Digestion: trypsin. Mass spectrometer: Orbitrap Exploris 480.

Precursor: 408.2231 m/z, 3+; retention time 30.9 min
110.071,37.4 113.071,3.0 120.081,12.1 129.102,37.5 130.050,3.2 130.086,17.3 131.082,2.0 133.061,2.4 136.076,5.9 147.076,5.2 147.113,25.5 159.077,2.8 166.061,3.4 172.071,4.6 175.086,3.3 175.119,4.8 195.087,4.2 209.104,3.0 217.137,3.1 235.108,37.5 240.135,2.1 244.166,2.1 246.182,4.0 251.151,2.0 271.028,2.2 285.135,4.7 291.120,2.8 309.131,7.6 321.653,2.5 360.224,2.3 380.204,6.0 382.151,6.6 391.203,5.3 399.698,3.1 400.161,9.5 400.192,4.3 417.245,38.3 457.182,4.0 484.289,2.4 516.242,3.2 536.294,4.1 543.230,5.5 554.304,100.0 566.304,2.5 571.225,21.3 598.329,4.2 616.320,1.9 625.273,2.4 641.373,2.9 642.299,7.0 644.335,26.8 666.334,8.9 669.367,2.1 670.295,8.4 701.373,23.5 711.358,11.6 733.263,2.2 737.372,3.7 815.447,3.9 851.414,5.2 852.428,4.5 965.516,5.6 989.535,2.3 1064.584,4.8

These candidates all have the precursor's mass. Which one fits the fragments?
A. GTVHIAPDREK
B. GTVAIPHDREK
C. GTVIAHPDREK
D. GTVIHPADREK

C, peptide GTVIAHPDREK.

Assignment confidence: 99%
Assigned peaks:
m/z 110.071: Imm-H
m/z 129.102: y1-H2O
m/z 130.086: y1-NH3
m/z 131.082: a2
m/z 147.113: y1
m/z 159.077: b2
m/z 240.135: b3-H2O
m/z 391.203: y6 2+
m/z 644.335: y5
m/z 852.428: y7
m/z 965.516: y8
m/z 1064.584: y9